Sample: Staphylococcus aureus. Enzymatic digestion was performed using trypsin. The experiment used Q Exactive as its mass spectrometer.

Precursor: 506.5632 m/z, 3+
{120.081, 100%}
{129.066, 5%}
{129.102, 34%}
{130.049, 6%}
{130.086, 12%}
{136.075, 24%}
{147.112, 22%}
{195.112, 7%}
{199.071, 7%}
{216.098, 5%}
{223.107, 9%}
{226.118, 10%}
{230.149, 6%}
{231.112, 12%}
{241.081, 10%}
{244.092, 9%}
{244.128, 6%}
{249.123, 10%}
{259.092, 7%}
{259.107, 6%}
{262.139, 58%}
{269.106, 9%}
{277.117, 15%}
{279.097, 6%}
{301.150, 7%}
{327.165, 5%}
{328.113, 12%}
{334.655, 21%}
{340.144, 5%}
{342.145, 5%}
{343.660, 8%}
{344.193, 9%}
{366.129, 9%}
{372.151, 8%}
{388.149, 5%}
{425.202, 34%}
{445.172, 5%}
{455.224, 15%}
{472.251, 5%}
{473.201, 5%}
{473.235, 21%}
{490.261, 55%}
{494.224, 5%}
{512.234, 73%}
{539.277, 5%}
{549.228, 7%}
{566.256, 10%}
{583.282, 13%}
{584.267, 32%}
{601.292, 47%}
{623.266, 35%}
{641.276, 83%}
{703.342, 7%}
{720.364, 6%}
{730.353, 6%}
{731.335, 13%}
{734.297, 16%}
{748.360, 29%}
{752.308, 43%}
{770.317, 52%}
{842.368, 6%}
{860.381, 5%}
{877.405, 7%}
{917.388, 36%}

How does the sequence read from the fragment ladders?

A precursor at m/z 506.5632 with charge 3+ means a neutral mass of 1516.668 Da.

For the y series, read from the C-terminus and start from water plus a proton (19.018):
y1 147.112: +128.094 = K
y2 262.139: +115.027 = D
y3 425.202: +163.063 = Y
y4 512.234: +87.032 = S
y5 641.276: +129.042 = E
y6 770.317: +129.041 = E
y7 917.388: +147.071 = F
Intact peptide (MH+) less the final y ion: 600.29 = a gap (residues unknown)

b series, read from the N-terminus, starting from a proton (1.007):
b2 230.149: +229.142 = perhaps K + T (order unknown)
b3 344.193: +114.044 = N
b4 473.235: +129.042 = E
b5 601.292: +128.057 = Q
b6 748.360: +147.068 = F
b7 877.405: +129.045 = E

So far the sequence reads <229.142>NEQFEESYDK, with masses in place of the unread parts.

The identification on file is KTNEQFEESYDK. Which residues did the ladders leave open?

The gap of 229.142 is KT, calculated 229.143.
Calculated mass 1516.668 Da; observed 1516.668 Da.

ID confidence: firm, 99%
Marked peaks: 147.112: y1+ | 262.139: y2+ | 425.202: y3+ | 512.234: y4+ | 641.276: y5+ | 770.317: y6+ | 917.388: y7+ | 230.149: b2+ | 344.193: b3+ | 473.235: b4+ | 601.292: b5+ | 301.150: b5++ | 748.360: b6+ | 877.405: b7+ | 129.102: y1-H2O+ | 130.086: y1-NH3+ | 244.128: y2-H2O+ | 494.224: y4-H2O+ | 623.266: y5-H2O+ | 752.308: y6-H2O+ | 327.165: b3-NH3+ | 455.224: b4-H2O+ | 583.282: b5-H2O+ | 584.267: b5-NH3+ | 730.353: b6-H2O+ | 731.335: b6-NH3+ | 860.381: b7-NH3+ | 720.364: a6+ | 216.098: internal-TN | 241.081: internal-EE-H2O | 244.092: internal-NE | 249.123: internal-FE-CO | 259.092: internal-EE | 259.107: internal-FE-H2O | 277.117: internal-FE | 279.097: internal-YD | 366.129: internal-SYD | 372.151: internal-NEQ | 473.201: internal-TNEQ | 120.081: F immonium | 136.075: Y immonium